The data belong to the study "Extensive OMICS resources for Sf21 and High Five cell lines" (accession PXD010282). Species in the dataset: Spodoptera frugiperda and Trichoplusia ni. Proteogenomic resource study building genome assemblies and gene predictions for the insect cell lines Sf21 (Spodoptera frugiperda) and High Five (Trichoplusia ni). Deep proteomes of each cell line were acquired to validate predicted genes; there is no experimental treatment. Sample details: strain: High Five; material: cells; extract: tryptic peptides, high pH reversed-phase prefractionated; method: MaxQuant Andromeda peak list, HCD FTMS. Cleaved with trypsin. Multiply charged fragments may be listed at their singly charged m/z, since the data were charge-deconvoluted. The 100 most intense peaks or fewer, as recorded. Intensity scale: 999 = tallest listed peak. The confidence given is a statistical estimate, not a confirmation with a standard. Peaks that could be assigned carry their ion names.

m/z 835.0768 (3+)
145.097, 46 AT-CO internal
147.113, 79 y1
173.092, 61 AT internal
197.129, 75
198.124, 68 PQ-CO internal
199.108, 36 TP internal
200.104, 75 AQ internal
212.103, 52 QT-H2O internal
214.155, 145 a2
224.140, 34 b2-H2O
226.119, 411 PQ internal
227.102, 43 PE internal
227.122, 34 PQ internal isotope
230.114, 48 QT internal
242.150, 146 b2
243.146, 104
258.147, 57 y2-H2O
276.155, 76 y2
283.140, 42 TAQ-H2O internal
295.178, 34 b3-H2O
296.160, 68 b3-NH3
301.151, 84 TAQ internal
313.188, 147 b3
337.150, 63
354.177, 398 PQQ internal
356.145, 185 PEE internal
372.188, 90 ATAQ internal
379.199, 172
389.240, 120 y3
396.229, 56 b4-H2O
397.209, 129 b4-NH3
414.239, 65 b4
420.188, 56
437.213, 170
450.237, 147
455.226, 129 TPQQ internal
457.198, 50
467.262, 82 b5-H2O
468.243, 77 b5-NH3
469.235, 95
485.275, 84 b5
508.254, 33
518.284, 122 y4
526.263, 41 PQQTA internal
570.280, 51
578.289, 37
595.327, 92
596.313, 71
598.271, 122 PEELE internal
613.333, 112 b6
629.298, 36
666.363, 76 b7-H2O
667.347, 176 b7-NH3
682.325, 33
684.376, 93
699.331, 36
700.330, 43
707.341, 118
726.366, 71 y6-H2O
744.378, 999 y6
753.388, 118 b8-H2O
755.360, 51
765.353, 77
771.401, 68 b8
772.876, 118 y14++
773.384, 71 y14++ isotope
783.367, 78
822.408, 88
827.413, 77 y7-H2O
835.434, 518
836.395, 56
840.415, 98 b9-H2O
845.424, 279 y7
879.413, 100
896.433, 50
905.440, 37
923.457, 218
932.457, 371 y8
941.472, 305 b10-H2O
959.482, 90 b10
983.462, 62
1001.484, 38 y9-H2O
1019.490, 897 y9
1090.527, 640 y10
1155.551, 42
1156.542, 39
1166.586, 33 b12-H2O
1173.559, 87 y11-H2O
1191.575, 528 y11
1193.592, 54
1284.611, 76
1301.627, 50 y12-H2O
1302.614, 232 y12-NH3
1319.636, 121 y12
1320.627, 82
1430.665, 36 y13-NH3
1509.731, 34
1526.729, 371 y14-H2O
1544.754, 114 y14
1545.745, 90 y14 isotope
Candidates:
* QLATAQASSTPQQTASSTPEELEK, probability 99%
Mods: none
Chemical formula: C103H171N29O43
Calculated monoisotopic mass: 2502.2086 Da
Precursor error: +0.0 ppm
Bond coverage: 18 of 23
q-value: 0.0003
Species: Trichoplusia ni
Observed mass: 2502.209 Da
Stretches of unproven order: Q1-L2, A7-S8, S9-T10, P11-Q12, P19-E20